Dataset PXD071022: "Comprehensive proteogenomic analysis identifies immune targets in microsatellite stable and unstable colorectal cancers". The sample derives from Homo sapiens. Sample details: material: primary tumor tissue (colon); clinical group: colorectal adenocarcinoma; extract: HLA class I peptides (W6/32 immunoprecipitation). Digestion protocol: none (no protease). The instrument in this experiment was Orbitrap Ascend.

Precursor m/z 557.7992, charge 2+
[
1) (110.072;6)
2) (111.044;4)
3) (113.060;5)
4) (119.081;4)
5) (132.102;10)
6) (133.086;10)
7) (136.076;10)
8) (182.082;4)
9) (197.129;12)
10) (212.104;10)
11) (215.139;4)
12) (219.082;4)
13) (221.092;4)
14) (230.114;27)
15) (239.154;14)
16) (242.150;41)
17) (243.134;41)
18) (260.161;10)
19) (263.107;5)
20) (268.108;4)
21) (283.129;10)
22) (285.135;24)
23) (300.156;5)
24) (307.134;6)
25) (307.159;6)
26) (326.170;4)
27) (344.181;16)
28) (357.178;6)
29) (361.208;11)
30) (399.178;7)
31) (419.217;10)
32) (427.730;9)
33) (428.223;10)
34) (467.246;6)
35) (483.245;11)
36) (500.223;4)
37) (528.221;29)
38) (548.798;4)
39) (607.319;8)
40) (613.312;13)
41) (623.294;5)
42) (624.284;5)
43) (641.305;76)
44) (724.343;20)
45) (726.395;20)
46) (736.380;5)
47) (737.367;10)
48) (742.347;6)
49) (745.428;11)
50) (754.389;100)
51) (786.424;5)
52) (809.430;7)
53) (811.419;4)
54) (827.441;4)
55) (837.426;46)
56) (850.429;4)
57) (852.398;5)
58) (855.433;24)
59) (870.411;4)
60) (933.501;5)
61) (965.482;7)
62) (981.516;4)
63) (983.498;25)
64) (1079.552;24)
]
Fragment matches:
132.10 y1
260.16 y2
361.21 y3
285.14 b2
399.18 b3
528.22 b4
641.31 b5
754.39 b6
855.43 b7
428.22 b7++
983.50 b8
242.15 y2-H2O
243.13 y2-NH3
344.18 y3-NH3
623.29 b5-H2O
624.28 b5-NH3
736.38 b6-H2O
737.37 b6-NH3
837.43 b7-H2O
419.22 b7-H2O++
965.48 b8-H2O
483.25 b8-H2O++
500.22 a4
613.31 a5
726.40 a6
827.44 a7
548.80 p-H2O++
197.13 int LT-H2O
212.10 int TQ-H2O
215.14 int LT
230.11 int TQ
357.18 int NEL
110.07 H immonium
Top hit: FHNELLTQL, 99%
Formula: C51H79N13O15
Theoretical neutral mass: 1113.5819 Da
Error: +1.8 ppm
Intensity explained: 74%
Cleavages seen: 7 of 8
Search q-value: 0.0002
Organism: Homo sapiens
Residues whose order the peaks leave open: F1-H2